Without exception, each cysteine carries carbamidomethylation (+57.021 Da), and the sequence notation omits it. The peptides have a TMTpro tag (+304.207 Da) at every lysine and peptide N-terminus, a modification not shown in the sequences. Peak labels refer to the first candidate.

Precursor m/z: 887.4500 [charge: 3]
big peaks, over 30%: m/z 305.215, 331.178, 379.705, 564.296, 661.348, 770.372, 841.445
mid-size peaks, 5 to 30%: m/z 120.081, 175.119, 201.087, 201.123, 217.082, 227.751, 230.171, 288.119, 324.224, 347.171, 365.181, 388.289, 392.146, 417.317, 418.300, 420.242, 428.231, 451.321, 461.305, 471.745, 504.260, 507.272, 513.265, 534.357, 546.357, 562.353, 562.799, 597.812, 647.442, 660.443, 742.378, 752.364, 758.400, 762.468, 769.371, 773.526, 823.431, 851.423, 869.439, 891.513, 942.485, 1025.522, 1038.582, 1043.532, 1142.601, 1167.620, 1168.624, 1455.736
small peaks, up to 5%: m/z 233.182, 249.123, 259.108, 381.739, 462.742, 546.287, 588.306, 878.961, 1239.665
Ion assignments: {"y1 +K": 451.321, "b1 +D": 420.242, "b2 +S": 507.272, "b3 +G": 564.296, "b4 +P": 661.348, "b5 +P": 758.400, "b7 +PS": 942.485, "b8 +T": 1043.532, "b9 +V": 1142.601, "y2-CH4SO": 534.357, "y3-CH4SO": 647.442, "y4-CH4SO": 762.468, "y5-CH4SO": 891.513, "y6-CH4SO": 1038.582, "y7-CH4SO": 1167.620, "b3-H2O": 546.287, "b8-H2O": 1025.522, "SEA internal": 288.119, "FED internal": 392.146, "imm F": 120.081, "cleaved tag": 305.215, "y7-CH4SO isotope": 1168.624}
Rank 1: DSGPPPSTVSEAEFEDIM(+15.99)K
Posterior probability: 0.99
Mods: oxidation on M18
Chemical formula: C103[13C]14H184N22[15N]4O41S
Cleavages seen: 9 of 18
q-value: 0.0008
From protein: Cleavage and polyadenylation specificity factor subunit 7 (CPSF7, Q8N684)
Location: 324-342
Neutral mass: 2659.328 Da
Order taken from the database: P6-S7, S10-M18

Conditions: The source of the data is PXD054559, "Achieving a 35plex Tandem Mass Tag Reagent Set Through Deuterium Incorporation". Derived from Homo sapiens. Conditions of this sample: material: cells. Proteolysis was carried out with trypsin. Ions fragmented via HCD.